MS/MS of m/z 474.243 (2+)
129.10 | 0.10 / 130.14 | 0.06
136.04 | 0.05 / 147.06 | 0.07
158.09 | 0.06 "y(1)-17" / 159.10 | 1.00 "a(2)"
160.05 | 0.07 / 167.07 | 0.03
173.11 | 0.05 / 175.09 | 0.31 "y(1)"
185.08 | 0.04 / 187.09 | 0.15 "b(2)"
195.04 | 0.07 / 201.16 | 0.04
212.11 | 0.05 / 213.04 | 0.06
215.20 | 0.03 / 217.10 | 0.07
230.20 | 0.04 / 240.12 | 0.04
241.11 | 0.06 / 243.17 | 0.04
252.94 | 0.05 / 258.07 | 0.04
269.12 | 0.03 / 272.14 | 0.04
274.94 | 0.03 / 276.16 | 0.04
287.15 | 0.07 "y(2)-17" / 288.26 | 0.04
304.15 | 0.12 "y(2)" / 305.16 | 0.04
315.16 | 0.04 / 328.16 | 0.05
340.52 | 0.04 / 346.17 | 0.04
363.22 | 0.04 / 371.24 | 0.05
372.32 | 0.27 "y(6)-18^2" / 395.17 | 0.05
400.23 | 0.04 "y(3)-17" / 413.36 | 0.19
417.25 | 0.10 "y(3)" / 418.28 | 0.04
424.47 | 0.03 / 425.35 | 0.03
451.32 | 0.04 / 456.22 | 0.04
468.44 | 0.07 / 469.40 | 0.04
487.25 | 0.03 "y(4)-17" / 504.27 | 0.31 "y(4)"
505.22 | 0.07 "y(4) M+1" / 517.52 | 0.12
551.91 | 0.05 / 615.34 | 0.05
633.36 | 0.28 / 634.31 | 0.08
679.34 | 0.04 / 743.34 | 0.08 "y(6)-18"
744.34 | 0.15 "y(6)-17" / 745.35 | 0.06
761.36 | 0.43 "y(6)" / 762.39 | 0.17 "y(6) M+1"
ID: DASK[Acetyl]SLER 0.95
Mods: acetylation on K4
Monoisotopic mass: 946.4720 Da
Explained intensity: 55%
Cleavages seen: 5 of 7
Source protein: COMM domain-containing protein 3 (Commd3, Q63829)
Position in protein: 184-191
Organism: Mus musculus
Observed mass: 946.471 Da

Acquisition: Sample: Mus musculus. Acquisition instrument: Orbitrap Fusion Lumos. Fragment tolerance: 0.5 m/z.